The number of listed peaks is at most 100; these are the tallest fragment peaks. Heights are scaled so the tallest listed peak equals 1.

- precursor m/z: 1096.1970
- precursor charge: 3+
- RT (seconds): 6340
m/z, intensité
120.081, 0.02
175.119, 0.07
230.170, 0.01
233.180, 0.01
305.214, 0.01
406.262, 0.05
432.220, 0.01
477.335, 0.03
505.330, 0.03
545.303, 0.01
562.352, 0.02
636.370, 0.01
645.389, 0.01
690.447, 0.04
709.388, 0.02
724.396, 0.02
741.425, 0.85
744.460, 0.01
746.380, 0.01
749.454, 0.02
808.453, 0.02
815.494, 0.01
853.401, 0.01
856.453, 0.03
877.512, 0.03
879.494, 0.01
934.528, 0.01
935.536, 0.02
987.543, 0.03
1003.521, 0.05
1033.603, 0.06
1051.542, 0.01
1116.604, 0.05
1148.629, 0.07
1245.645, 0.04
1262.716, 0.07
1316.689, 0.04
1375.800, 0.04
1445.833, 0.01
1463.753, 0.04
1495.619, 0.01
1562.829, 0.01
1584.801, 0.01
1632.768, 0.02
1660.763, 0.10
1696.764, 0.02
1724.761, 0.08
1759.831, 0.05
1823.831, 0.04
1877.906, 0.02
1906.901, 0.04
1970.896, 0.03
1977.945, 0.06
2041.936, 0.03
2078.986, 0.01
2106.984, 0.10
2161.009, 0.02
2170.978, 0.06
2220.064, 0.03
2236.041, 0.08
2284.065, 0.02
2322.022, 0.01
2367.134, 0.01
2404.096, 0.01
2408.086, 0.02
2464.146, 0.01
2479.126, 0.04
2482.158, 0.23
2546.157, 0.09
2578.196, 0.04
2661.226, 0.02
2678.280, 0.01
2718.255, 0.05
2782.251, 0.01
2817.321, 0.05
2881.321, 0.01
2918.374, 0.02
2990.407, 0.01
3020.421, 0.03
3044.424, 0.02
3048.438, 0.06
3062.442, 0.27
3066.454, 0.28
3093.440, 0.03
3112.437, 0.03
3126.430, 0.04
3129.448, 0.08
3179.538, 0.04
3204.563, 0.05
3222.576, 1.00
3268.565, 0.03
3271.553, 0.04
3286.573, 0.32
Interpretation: (+304.21)-TVGM(+15.99)VAGDEETYEVFAELFDPVIQER plus a sodium ion in place of a proton (+21.982 Da), site not determined, 0.90
Protein match: Creatine kinase U-type, mitochondrial (Ckmt1, P25809)
Organism: Rattus norvegicus
Peaks accounted for:
y1+ +R	175.12
y3+ +QE	432.22
y4+ +I	545.30
y6+ +PV	741.43
y7+ +D	856.45
y8+ +F	1003.52
y9+ +L	1116.60
y10+ +E	1245.65
y11+ +A	1316.69
y12+ +F	1463.75
y13+ +V	1562.83
y17+	2106.98
y18+ +E	2236.04
y20+ +GD	2408.09
y21+ +A	2479.13
y22+ +V	2578.20
y24+ +GM(+15.99)	2782.25
y25+ +V	2881.32
b1+ +(+304.21)-T	406.26
b2+ +V	505.33
b3+ +G	562.35
b4+ +M(+15.99)	709.39
b5+ +V	808.45
b6+ +A	879.49
b8+ +GD	1051.54
b13+	1724.76
b14+ +V	1823.83
b15+ +F	1970.90
b16+ +A	2041.94
b17+ +E	2170.98
b18+ +L	2284.07
b20+ +FD	2546.16
y6-NH3+	724.40
y23-CH4SO+	2661.23
y24-CH4SO+	2718.26
y25-CH4SO+	2817.32
b4-CH4SO+	645.39
b5-CH4SO+	744.46
b6-CH4SO+	815.49
b8-CH4SO+	987.54
b13-CH4SO+	1660.76
b14-CH4SO+	1759.83
b15-CH4SO+	1906.90
b16-CH4SO+	1977.95
b18-CH4SO+	2220.06
b19-CH4SO+	2367.13
b20-CH4SO+	2482.16
b22-CH4SO+	2678.28
a2+	477.34
a13+	1696.76
prec+	3286.57
immonium F	120.08
cleaved tag	305.21

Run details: Organism(s): Rattus norvegicus. Sample details: material: hippocampus; time: aged (70 weeks old at start); tmt mix: ethanol gavage and water gavage rats; fraction: 16. Digest: trypsin. Instrument | Q Exactive HF.